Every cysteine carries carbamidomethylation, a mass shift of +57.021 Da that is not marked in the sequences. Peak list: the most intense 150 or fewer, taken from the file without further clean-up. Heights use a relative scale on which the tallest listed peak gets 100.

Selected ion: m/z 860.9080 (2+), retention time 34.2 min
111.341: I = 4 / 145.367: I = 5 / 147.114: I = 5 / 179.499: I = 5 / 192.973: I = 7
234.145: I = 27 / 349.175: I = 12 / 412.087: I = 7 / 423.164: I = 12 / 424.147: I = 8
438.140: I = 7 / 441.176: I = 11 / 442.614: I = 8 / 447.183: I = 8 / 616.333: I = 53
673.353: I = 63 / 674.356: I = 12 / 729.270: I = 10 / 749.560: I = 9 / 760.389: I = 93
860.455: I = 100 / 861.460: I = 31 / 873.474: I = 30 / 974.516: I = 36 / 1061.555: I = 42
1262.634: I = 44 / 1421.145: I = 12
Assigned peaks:
147.114  y1
234.145  y2
349.175  y3
616.333  y6
673.353  y7
760.389  y8
873.474  y9
974.516  y10
1061.555  y11
1262.634  y13
441.176  b5-H2O
674.356  y7 isotope
Interpretation: EGNGTSNSTLSGPGLDSK, confident
Monoisotopic mass: 1719.7911 Da
Mass error: +6.0 ppm
Matched intensity: 65%
Backbone bonds with an ion: 10 of 17
Neutral mass: 1719.801 Da

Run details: Sample species: Homo sapiens. Proteolytic enzyme: trypsin. Fragmentation | HCD.